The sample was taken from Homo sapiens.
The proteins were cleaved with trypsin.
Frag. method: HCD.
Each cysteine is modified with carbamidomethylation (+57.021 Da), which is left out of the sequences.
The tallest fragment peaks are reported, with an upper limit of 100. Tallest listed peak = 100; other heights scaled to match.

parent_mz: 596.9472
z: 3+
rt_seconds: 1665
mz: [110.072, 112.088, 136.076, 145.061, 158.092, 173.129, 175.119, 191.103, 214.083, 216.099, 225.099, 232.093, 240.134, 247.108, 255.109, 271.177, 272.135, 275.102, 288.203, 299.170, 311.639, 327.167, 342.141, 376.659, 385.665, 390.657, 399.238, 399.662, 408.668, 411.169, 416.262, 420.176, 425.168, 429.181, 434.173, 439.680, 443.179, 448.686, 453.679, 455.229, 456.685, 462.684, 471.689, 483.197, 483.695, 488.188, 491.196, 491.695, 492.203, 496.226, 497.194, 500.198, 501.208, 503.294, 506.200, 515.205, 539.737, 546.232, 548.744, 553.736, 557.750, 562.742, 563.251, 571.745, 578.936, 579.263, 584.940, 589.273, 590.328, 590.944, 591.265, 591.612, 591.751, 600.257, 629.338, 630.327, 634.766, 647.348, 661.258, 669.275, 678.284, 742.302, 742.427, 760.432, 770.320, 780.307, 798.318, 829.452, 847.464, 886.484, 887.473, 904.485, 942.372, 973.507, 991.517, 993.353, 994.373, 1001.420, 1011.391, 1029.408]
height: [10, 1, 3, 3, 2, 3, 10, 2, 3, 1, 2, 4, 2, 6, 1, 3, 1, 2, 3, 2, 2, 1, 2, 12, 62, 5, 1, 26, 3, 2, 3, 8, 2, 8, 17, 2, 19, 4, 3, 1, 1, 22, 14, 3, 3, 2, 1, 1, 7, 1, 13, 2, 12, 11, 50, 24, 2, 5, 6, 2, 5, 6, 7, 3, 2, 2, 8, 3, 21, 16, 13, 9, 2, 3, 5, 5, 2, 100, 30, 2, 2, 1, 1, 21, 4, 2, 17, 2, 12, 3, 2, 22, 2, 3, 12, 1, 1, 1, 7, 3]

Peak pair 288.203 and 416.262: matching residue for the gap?
Gap of 128.059 observed, consistent with residue mass 128.059 for glutamine (Q).

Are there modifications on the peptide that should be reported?
Yes (cyclisation to pyroglutamate on the N-terminus).

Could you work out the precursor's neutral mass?
1787.820 Da, found by subtracting 1.00728 from the m/z and multiplying the difference by 3.

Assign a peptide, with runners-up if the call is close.
1) [-17.0265]-QYDRDHSGSLGSSQLR	confident

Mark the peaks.
y1 = 175.119 | y2 = 288.203 | y3 = 416.262 | y4 = 503.294 | y5 = 590.328 | y6 = 647.348 | y7 = 760.432 | y8 = 847.464 | y9 = 904.485 | y10 = 991.517 | b2 = 275.102 | b4 = 546.232 | b5 = 661.258 | b6 = 798.318 | b6++ = 399.662 | b7++ = 443.179 | b8 = 942.372 | b8++ = 471.689 | b9 = 1029.408 | b9++ = 515.205 | b10++ = 571.745 | b11++ = 600.257 | y1-NH3 = 158.092 | y2-NH3 = 271.177 | y3-NH3 = 399.238 | y6-H2O = 629.338 | y6-NH3 = 630.327 | y7-H2O = 742.427 | y8-H2O = 829.452 | y10-H2O = 973.507 | b6-H2O = 780.307 | b6-H2O++ = 390.657 | b7-H2O++ = 434.173 | b8-H2O++ = 462.684 | b9-H2O = 1011.391 | b9-H2O++ = 506.200 | b10-H2O++ = 562.742 | b11-NH3++ = 591.751 | b12-H2O++ = 634.766 | b13-H2O++ = 678.284 | a2 = 247.108 | a6 = 770.320 | prec-H2O+++ = 590.944 | internal SG = 145.061 | internal SGS-H2O = 214.083 | internal SQ = 216.099 | internal HS = 225.099 | internal SGS = 232.093 | internal DR = 272.135 | internal RDHS = 496.226 | immonium H = 110.072 | immonium R-NH3 = 112.088 | immonium Y = 136.076